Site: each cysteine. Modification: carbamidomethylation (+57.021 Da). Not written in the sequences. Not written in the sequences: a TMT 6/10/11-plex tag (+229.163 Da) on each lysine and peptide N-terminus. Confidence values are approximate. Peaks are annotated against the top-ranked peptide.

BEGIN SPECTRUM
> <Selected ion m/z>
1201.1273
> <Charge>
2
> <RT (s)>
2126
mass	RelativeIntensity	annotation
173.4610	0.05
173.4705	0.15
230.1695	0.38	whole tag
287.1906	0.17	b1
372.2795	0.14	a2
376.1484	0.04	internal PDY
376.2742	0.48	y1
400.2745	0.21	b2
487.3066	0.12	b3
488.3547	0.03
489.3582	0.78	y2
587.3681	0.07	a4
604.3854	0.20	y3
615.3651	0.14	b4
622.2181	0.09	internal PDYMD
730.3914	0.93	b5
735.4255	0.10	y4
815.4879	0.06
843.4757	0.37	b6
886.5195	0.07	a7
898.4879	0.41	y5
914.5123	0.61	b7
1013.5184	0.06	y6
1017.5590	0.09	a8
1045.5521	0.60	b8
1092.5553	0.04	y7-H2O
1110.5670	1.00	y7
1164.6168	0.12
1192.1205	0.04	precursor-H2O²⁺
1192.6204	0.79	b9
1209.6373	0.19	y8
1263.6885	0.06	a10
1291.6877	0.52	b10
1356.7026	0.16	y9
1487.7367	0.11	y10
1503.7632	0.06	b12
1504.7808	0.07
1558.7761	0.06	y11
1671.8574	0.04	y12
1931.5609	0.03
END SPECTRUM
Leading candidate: GISQDLAMFVPDYMDIK
Probability correct: 99%
Mods: only the fixed ones; Calculated monoisotopic mass: 2400.2475 Da; Share of listed intensity explained: 95%; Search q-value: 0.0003; Protein match: Uncharacterized protein (CTHT_0017340, G0S2I4); Precursor neutral mass: 2400.240 Da; Order not fixed by the main ion series: none

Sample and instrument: Sample origin: Thermochaetoides thermophila. Conditions of this sample: strain: CGMCC 3.17990; material: mycelium; medium: CCM medium; time: 3 days growth; temperature: 30, 50 and 55 °C mixed in one TMT set; fraction: 6. The protein sample was treated with trypsin for digestion. The instrument in this experiment was Q Exactive Plus; ions were fragmented by HCD.